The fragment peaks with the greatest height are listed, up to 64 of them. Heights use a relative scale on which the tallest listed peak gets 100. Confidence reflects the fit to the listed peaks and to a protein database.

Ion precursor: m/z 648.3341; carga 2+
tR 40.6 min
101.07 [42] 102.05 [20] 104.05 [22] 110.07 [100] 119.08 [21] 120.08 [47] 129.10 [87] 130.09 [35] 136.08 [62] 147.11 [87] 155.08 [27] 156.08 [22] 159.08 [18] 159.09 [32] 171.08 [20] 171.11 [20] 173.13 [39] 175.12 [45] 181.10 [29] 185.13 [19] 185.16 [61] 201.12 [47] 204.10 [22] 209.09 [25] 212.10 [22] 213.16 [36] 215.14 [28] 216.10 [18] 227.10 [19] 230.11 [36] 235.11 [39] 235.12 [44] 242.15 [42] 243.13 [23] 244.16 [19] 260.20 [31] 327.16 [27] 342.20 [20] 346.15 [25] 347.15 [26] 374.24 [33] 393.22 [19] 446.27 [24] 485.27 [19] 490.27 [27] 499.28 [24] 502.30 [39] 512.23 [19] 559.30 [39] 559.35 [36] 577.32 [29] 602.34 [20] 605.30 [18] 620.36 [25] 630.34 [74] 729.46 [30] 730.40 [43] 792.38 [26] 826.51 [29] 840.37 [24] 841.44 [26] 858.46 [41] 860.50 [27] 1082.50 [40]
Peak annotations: y1 = 147.11 | y2 = 260.20 | y3 = 374.24 | y4 = 502.30 | y6 = 730.40 | y7 = 858.46 | b2 = 209.09 | y1-H2O = 129.10 | y1-NH3 = 130.09 | y4-NH3 = 485.27 | y7-NH3 = 841.44 | a2 = 181.10 | imm. Q = 101.07
Call: [-17.0265]-QPTQQDIQNLK, probability 0.99
PTMs: cyclisation to pyroglutamate on the N-terminus
Theoretical neutral mass: 1294.6517 Da
Error: +1.5 ppm
Bond coverage: 7 of 10
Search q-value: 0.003
Measured neutral mass: 1294.654 Da
Residues the ladder does not order: Q1-P2, T3-Q4, D6-I7

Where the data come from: organism=Actinia fragacea. Digest: trypsin. Which instrument and fragmentation? Q Exactive HF and HCD.